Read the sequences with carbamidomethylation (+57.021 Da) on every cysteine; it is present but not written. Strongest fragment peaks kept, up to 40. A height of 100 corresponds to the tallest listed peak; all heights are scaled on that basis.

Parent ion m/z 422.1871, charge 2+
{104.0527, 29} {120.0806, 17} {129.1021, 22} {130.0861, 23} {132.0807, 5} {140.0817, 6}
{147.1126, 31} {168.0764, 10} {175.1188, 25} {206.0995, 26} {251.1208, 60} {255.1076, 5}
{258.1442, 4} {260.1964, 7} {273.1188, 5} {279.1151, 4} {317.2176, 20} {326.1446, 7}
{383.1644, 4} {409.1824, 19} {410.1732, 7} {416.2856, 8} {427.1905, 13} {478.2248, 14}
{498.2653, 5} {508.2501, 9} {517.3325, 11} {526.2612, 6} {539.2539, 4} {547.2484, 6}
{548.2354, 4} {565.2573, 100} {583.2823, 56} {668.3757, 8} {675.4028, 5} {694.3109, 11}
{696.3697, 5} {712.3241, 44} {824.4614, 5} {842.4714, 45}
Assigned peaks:
104.0527 → immonium M
120.0806 → immonium F
175.1188 → y1
251.1208 → a2
273.1188 → y2-NH3
279.1151 → b2
478.2248 → y4
547.2484 → y5-H2O
548.2354 → y5-NH3
565.2573 → y5
694.3109 → y6-H2O
712.3241 → y6
Peptide: MFSSTDR
Probability correct: 98%
Modified residues: none | Formula: C34H54N10O13S | Monoisotopic mass: 842.3593 Da | Matched intensity: 46% | Backbone bonds with an ion: 4 of 6 | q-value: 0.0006 | Order not fixed by the main ion series: S4-D6

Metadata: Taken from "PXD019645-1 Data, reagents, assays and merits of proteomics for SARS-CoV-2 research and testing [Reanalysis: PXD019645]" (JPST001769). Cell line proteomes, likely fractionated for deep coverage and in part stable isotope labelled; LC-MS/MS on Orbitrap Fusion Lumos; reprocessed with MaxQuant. For digestion, trypsin was used. Measured on Orbitrap Fusion Lumos.